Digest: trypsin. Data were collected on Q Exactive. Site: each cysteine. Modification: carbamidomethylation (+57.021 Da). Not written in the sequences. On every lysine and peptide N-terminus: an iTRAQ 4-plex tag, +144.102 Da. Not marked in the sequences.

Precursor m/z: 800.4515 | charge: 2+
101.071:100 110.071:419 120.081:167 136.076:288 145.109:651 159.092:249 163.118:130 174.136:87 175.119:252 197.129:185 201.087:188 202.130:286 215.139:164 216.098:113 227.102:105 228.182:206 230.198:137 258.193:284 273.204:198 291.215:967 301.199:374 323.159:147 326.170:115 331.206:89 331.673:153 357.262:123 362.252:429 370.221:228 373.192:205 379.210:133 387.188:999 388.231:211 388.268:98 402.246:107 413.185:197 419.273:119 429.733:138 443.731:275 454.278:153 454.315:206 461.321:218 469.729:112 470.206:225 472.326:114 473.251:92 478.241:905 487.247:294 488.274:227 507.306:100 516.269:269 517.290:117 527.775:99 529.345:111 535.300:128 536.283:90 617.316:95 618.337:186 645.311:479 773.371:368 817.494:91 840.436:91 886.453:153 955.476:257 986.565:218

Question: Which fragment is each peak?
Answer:
mz,ion
291.215,y1+ +K
362.252,y2+ +A
461.321,y3+ +V
817.494,y7+
202.130,b1+ +G
301.199,b2+ +V
388.231,b3+ +S
535.300,b4+ +F
840.436,b7+ +TFG
370.221,b3-H2O+
517.290,b4-H2O+
618.337,b5-H2O+
174.136,a1+
273.204,a2+
507.306,a4+
120.081,immonium F
145.109,whole tag

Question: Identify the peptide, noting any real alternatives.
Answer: GVSFTFGAEVVAK
Chance of being right: 99%

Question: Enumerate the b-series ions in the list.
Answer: b1, b2, b3, b4 and b7.